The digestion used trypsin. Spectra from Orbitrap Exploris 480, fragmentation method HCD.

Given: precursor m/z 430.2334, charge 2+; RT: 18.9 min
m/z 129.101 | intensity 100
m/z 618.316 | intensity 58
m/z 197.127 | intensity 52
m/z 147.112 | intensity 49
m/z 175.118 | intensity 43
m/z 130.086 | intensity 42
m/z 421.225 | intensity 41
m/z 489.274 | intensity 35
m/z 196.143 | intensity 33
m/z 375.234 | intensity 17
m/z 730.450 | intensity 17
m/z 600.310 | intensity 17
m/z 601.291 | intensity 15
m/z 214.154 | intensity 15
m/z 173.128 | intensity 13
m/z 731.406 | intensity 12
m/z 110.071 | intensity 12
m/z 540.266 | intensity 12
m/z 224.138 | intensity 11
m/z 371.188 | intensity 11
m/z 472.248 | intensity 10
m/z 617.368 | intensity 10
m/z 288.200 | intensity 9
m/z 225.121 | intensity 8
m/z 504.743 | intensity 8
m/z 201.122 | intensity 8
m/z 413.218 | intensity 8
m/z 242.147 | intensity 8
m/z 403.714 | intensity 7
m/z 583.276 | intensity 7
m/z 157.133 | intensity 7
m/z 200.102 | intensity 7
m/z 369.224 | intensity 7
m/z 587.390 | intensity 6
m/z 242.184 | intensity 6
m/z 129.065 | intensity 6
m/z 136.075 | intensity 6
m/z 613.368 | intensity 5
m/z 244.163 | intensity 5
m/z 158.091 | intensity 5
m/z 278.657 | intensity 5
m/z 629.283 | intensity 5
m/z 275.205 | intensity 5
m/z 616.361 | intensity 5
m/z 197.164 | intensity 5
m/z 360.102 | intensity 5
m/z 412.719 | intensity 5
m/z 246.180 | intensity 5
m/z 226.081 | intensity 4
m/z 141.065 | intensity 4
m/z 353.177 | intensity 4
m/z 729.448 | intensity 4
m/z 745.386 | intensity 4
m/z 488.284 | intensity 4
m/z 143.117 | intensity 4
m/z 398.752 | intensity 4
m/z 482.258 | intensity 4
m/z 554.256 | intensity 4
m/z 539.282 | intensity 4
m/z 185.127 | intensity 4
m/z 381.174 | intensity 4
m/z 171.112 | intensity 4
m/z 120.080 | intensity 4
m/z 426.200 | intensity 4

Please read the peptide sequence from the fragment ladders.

Precursor at m/z 430.2334 and 2+, hence neutral mass 858.452 Da.

Reading the y ions from the C-terminus, with water plus a proton (19.018) as the start:
y1 175.118: +156.100 = R
y2 288.200: +113.082 = L/I
y3 375.234: +87.034 = S
y4 489.274: +114.040 = N
y5 618.316: +129.042 = E
y6 731.406: +113.090 = L/I
End of the y ladder to MH+: 128.05 = Q

Beginning at a proton (1.007), read the b ions from the N-terminus:
b2 242.147: +241.140 = a gap (could be L/I + Q, in either order)
b3 371.188: +129.041 = E

QLENSLR matches; calculated mass 858.456 Da. These steps cannot tell L from I.

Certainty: 99%
Assignments: 158.09 = y1-NH3; 175.12 = y1; 214.15 = a2; 224.14 = b2-H2O; 225.12 = b2-NH3; 242.15 = b2; 288.20 = y2; 353.18 = b3-H2O; 371.19 = b3; 375.23 = y3; 421.23 = precursor-H2O(2+); 472.25 = y4-NH3; 489.27 = y4; 554.26 = b5-H2O; 600.31 = y5-H2O; 601.29 = y5-NH3; 618.32 = y5; 731.41 = y6